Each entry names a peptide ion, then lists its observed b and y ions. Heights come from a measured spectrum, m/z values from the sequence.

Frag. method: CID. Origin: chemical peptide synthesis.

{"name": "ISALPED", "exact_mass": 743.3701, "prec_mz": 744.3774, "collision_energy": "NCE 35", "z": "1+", "mz_values": [272.160,360.140,385.245,473.224,482.297,544.261,611.340], "intensity_values": [2,100,3,5,1,3,11], "label": ["b(3)","y(3)","b(4)","y(4)","b(5)","y(5)","b(6)"]}

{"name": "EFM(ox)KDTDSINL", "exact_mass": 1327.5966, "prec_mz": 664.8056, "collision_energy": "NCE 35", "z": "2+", "mz_values": [246.145,277.118,359.229,424.154,442.179,446.261,453.232,526.750,542.237,552.249,561.288,599.258,600.284,768.323,777.362,883.350,905.457,970.382,1052.493,1083.466,1197.509,1199.561], "intensity_values": [76,6,11,11,3,20,4,9,11,6,16,100,87,14,9,24,16,13,13,80,3,3], "label": ["y(2)","b(2)","y(3)","b(3)","b(7)²⁺","y(4)","y(8)²⁺","y(9)²⁺","b(9)²⁺","b(4)","y(5)","b(10)²⁺","y(10)²⁺","b(6)","y(7)","b(7)","y(8)","b(8)","y(9)","b(9)","b(10)","y(10)"]}

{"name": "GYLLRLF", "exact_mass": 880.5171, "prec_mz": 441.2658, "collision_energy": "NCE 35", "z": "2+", "mz_values": [166.086,221.092,274.681,279.170,302.184,331.223,334.176,358.726,435.271,548.355,603.361,661.440,716.445], "intensity_values": [74,13,1,32,2,10,17,44,60,38,21,37,100], "label": ["y(1)","b(2)","y(4)²⁺","y(2)","b(5)²⁺","y(5)²⁺","b(3)","b(6)²⁺","y(3)","y(4)","b(5)","y(5)","b(6)"]}

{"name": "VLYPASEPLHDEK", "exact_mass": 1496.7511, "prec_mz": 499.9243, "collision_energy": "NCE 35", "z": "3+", "mz_values": [213.160,276.155,376.223,561.775,611.809,643.307,699.849], "intensity_values": [7,1,5,40,2,100,7], "label": ["b(2)","y(2)","b(3)","y(10)²⁺","b(11)²⁺","y(11)²⁺","y(12)²⁺"]}